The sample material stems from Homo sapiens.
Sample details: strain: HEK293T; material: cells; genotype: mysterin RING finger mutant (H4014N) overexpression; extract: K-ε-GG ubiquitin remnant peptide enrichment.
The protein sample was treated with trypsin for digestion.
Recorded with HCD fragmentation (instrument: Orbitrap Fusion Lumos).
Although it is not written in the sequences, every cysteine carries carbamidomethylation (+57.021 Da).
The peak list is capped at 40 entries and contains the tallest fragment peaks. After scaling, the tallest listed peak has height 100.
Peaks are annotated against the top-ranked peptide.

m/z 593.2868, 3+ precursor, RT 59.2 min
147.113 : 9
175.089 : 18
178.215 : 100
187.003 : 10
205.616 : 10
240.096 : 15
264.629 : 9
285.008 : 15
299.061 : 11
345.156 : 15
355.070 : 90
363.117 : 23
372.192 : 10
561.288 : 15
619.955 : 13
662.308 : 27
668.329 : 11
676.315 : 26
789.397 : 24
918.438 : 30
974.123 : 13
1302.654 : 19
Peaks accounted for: 147.113 y1 | 561.288 y5 | 676.315 y6 | 789.397 y7 | 918.438 y8 | 1302.654 y11 | 363.117 b3 | 175.089 a2
Leading candidate: MACLAAK[+114.0429]ELDGVEEK (confidence 99%)
Mods: a diglycine remnant of ubiquitin on K7
Intensity explained: 32%
Cleavages seen: 7 of 14
From protein: Unconventional myosin-XIX (MYO19, Q96H55)
Organism: Homo sapiens
Neutral mass: 1776.839 Da